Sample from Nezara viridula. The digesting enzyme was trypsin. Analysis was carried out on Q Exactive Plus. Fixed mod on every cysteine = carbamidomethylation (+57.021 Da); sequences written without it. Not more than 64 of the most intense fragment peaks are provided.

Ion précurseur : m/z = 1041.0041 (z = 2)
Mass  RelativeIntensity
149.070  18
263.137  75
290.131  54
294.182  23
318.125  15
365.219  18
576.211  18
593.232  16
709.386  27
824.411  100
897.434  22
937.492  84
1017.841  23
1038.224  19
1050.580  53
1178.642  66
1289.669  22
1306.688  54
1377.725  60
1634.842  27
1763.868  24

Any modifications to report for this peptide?
No, there is none to report.

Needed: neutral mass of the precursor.
The calculation (m/z − 1.00728) × 2 returns 2079.994 Da.

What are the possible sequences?
- WMEEQAQQLIDATTAAFK [almost certain]

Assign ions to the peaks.
  294.182 y2 +FK
  365.219 y3 +A
  709.386 y7
  824.411 y8 +D
  937.492 y9 +I
  1050.580 y10 +L
  1178.642 y11 +Q
  1306.688 y12 +Q
  1377.725 y13 +A
  1634.842 y15 +EQ
  1763.868 y16 +E
  318.125 b2 +WM
  576.211 b4 +EE
  1289.669 y12-NH3
  290.131 a2

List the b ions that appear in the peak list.
b2 and b4.

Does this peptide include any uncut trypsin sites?
Count: 0.